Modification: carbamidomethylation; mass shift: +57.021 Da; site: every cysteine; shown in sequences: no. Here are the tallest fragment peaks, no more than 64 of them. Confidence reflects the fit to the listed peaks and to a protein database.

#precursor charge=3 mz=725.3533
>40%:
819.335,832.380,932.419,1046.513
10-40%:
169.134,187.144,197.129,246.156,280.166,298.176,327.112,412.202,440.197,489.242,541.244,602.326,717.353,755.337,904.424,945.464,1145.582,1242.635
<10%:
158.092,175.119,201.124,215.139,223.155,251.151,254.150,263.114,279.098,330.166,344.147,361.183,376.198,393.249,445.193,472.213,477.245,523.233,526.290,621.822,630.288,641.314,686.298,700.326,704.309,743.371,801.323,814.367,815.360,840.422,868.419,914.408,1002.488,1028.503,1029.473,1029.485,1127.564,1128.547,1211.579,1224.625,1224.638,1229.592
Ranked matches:
#1 [+42.0106]-M[+15.9949]HITYDLPVTIDDIQDAR	very high, 98%
Calculated monoisotopic mass: 2173.0361 Da
Precursor mass error: +0.9 ppm
Explained intensity: 98%
Bonds covered: 16 of 17
From protein: L-threonine dehydratase catabolic TdcB (tdcB, A0A7H8UFS6)
Location: 1-18
Measured neutral mass: 2173.038 Da
Explained peaks: 158.09 [y1-NH3]; 169.13 [int(PV-CO)]; 175.12 [y1]; 187.14 [int(IT-CO)]; 197.13 [int(PV)]; 201.12 [int(VT)]; 215.14 [int(IT)]; 223.16 [int(HI-CO)]; 246.16 [y2]; 251.15 [int(HI)]; 263.11 [b2-CH4SO]; 279.10 [int(YD)]; 280.17 [int(PVT-H2O)]; 298.18 [int(PVT)]; 327.11 [b2]; 330.17 [int(TID)]; 344.15 [int(IDD)]; 361.18 [y3]; 376.20 [b3-CH4SO]; 412.20 [a3]; 440.20 [b3]; 445.19 [int(TIDD)]; 472.21 [y4-NH3]; 477.25 [b4-CH4SO]; 489.24 [y4]; 523.23 [b4-H2O]; 526.29 [int(PVTID)]; 541.24 [b4]; 602.33 [y5]; 621.82 [y11²⁺]; 641.31 [int(PVTIDD)]; 686.30 [b5-H2O]; 700.33 [y6-NH3]; 704.31 [b5]; 717.35 [y6]; 755.34 [b6-CH4SO]; 801.32 [b6-H2O]; 814.37 [y7-H2O]; 815.36 [y7-NH3]; 819.34 [b6]; 832.38 [y7]; 868.42 [b7-CH4SO]; 904.42 [a7]; 914.41 [b7-H2O]; 932.42 [b7]; 945.46 [y8]; 1028.50 [y9-H2O]; 1029.47 [b8]; 1029.49 [y9-NH3]; 1046.51 [y9]; 1127.56 [y10-H2O]; 1128.55 [b9]; 1145.58 [y10]; 1211.58 [b10-H2O]; 1224.63 [y11-H2O]; 1229.59 [b10]; 1242.64 [y11]

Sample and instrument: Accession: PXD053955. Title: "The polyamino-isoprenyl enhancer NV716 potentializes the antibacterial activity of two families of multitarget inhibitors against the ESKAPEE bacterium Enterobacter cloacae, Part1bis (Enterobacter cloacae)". Organism: Enterobacter cloacae. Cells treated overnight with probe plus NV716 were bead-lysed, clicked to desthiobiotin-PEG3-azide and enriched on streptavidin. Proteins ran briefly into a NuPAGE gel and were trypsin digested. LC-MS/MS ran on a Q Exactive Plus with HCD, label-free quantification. Sample conditions: strain: ATCC 23355; material: cell lysate; extract: streptavidin enrichment of click-labelled proteins. Enzyme: trypsin. MS/MS acquired on Q Exactive Plus. These are deconvoluted peaks, so an ion of higher charge, the precursor included, can appear at its 1+ m/z.